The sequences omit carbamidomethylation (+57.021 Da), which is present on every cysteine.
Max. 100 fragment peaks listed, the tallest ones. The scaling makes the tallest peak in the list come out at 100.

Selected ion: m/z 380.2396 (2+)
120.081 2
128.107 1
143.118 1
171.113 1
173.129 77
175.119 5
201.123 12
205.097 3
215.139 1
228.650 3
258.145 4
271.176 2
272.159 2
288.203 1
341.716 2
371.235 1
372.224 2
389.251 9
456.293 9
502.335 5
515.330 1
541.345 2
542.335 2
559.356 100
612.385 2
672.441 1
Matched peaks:
* 175.119 = y1 +R
* 288.203 = y2 +I
* 389.251 = y3 +T
* 502.335 = y4 +L
* 559.356 = y5 +G
* 672.441 = y6 +L
* 201.123 = b2 +SL
* 258.145 = b3 +G
* 271.176 = y2-NH3
* 372.224 = y3-NH3
* 541.345 = y5-H2O
* 542.335 = y5-NH3
* 173.129 = a2
* 143.118 = LG-CO internal
* 171.113 = LG internal
* 215.139 = LT internal
* 272.159 = GLT internal
Assignment: SLGLTIR [99%]
Mods: none
Precursor error: -0.5 ppm
Backbone bonds with an ion: 6 of 6
Neutral mass: 758.465 Da
Order not fixed by the main ion series: none

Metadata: Conditions of this sample: run type: standard. The technique used to fragment the peptides was HCD. The sample consists of synthetic peptides.